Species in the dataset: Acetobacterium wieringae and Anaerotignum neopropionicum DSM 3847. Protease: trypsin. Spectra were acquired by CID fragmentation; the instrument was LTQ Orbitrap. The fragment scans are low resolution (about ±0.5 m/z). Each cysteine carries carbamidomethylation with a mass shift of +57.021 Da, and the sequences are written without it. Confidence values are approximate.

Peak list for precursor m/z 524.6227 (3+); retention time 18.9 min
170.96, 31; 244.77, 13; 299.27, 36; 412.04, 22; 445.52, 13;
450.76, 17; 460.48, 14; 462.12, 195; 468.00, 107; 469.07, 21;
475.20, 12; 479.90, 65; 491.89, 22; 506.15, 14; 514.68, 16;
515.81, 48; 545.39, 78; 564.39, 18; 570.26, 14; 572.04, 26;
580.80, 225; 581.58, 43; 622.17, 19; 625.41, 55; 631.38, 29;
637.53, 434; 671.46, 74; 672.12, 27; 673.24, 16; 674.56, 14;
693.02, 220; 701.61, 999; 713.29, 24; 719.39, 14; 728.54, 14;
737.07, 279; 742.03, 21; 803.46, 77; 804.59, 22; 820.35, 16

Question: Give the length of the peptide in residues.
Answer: Residue count: 15.

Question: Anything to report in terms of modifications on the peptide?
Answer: No modification to report.

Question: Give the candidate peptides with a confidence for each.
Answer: VAQIAMGADKNQVVK - firm

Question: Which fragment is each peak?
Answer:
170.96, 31 b(2); 244.77, 13 ?; 299.27, 36 ?; 412.04, 22 b(4); 445.52, 13 ?;
450.76, 17 ?; 460.48, 14 ?; 462.12, 195 ?; 468.00, 107 y(13)^3+; 469.07, 21 ?;
475.20, 12 ?; 479.90, 65 y(9)^2+; 491.89, 22 ?; 506.15, 14 ?; 514.68, 16 ?;
515.81, 48 ?; 545.39, 78 y(10)^2+; 564.39, 18 ?; 570.26, 14 ?; 572.04, 26 ?;
580.80, 225 y(11)^2+; 581.58, 43 ?; 622.17, 19 ?; 625.41, 55 ?; 631.38, 29 ?;
637.53, 434 y(12)^2+; 671.46, 74 ?; 672.12, 27 ?; 673.24, 16 ?; 674.56, 14 ?;
693.02, 220 ?; 701.61, 999 y(13)^2+; 713.29, 24 b(14)^2+; 719.39, 14 ?; 728.54, 14 ?;
737.07, 279 y(14)^2+; 742.03, 21 ?; 803.46, 77 ?; 804.59, 22 ?; 820.35, 16 ?